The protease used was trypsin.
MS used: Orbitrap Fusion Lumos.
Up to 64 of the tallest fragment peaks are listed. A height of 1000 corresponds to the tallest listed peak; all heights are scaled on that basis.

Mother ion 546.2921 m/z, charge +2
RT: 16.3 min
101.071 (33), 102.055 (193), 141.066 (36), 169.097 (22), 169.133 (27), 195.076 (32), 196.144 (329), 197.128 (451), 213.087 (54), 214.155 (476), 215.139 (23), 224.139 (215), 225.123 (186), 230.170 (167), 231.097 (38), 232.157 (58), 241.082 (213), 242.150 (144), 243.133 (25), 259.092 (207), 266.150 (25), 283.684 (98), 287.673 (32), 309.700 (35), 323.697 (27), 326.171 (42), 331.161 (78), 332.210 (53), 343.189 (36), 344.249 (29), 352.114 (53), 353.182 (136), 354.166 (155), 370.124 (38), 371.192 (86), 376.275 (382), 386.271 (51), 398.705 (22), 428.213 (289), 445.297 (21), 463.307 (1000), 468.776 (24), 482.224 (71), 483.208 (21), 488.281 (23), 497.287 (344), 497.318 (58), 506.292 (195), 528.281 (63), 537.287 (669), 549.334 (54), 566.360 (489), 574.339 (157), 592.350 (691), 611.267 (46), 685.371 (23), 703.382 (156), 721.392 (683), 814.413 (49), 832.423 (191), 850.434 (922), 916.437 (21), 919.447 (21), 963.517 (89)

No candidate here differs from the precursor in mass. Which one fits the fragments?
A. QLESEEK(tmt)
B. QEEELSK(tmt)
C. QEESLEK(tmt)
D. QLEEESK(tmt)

QLEEESK(tmt), candidate D.

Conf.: 0.99
Assignments: 463.307 is y2, 850.434 is y5, 592.350 is y3, 721.392 is y4, 537.287 is precursor-H2O++, 214.155 is a2, 376.275 is y1, 224.139 is b2-H2O, 241.082 is int(EE-H2O), 259.092 is int(EE), 102.055 is imm. E, 832.423 is y5-H2O, 225.123 is b2-NH3, 230.170 is cleaved tag, 574.339 is y3-H2O, 703.382 is y4-H2O, 354.166 is b3-NH3, 242.150 is b2, 353.182 is b3-H2O, 963.517 is y6, 371.192 is b3, 482.224 is b4-H2O, 611.267 is b5-H2O, 231.097 is int(EE-CO), 101.071 is a1, 243.133 is int(LE), 215.139 is int(LE-CO), 445.297 is y2-H2O, 483.208 is b4-NH3